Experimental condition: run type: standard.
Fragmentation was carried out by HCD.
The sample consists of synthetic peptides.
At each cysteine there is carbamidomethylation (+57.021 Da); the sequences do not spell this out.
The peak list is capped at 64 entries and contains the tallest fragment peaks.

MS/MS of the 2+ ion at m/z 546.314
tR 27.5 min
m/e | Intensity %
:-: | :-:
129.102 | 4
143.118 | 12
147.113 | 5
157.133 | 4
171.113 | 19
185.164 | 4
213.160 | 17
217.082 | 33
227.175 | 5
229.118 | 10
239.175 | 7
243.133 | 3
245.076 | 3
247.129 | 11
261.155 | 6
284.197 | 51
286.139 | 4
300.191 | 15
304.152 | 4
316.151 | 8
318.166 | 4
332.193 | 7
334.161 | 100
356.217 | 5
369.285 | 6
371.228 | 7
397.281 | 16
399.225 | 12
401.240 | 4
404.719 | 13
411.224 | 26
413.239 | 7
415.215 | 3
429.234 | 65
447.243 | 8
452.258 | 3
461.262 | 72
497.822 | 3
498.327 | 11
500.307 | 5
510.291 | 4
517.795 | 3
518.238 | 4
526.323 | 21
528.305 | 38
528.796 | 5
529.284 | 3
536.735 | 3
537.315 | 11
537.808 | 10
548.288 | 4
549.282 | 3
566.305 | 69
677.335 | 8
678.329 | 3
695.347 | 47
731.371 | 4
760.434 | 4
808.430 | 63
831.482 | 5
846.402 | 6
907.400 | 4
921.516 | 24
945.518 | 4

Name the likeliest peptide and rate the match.
GLLLEPHANK - 99%

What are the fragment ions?
129.102 (y1-H2O); 143.118 (a2); 147.113 (y1); 171.113 (b2); 227.175 (int. LL); 243.133 (int. LE); 261.155 (y2); 284.197 (b3); 332.193 (y3); 356.217 (int. LLE); 369.285 (a4); 397.281 (b4); 404.719 (y7(2+)); 452.258 (y8-H2O(2+)); 461.262 (y8(2+)); 498.327 (a5); 526.323 (b5); 549.282 (y5-NH3); 566.305 (y5); 677.335 (y6-H2O); 695.347 (y6); 760.434 (b7); 808.430 (y7); 921.516 (y8); 945.518 (b9)

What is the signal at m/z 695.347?
m/z 695.347 represents y6, namely the last 6 residues (EPHANK), charge 1+.

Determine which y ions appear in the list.
y1, y2, y3, y5, y6, y7 and y8.

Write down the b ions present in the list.
b2, b3, b4, b5, b7 and b9.